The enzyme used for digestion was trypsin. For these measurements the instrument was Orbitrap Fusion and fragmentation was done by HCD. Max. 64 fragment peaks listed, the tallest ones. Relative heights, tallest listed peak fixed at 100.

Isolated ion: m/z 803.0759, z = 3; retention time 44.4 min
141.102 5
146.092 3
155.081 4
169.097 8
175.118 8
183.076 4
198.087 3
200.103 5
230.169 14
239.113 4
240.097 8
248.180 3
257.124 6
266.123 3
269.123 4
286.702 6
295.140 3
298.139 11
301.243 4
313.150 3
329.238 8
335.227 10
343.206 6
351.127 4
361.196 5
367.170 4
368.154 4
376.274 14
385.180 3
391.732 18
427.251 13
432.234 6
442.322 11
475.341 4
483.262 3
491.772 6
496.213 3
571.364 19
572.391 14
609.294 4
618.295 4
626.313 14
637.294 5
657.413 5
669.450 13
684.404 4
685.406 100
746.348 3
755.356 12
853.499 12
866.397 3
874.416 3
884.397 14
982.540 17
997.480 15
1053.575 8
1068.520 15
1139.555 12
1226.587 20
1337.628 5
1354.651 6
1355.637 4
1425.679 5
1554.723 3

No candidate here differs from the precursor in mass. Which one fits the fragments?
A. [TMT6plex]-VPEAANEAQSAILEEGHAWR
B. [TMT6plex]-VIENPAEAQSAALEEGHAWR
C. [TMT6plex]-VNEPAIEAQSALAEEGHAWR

B, that is, [TMT6plex]-VIENPAEAQSAALEEGHAWR.

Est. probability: 0.99
Marked peaks:
- int PA-28, 141.102
- int PA, 169.097
- y1, 175.118
- int AQ, 200.103
- whole tag, 230.169
- int GHA, 266.123
- int PAE, 298.139
- a1, 301.243
- b1, 329.238
- y2, 361.196
- y3, 432.234
- b2, 442.322
- b3, 571.364
- y5, 626.313
- a4, 657.413
- b4, 685.406
- y6, 755.356
- b6, 853.499
- y7, 884.397
- b7, 982.540
- y8, 997.480
- b8, 1053.575
- y9, 1068.520
- y10, 1139.555
- y11, 1226.587
- y12-17, 1337.628
- y12, 1354.651
- y13, 1425.679
- y14, 1554.723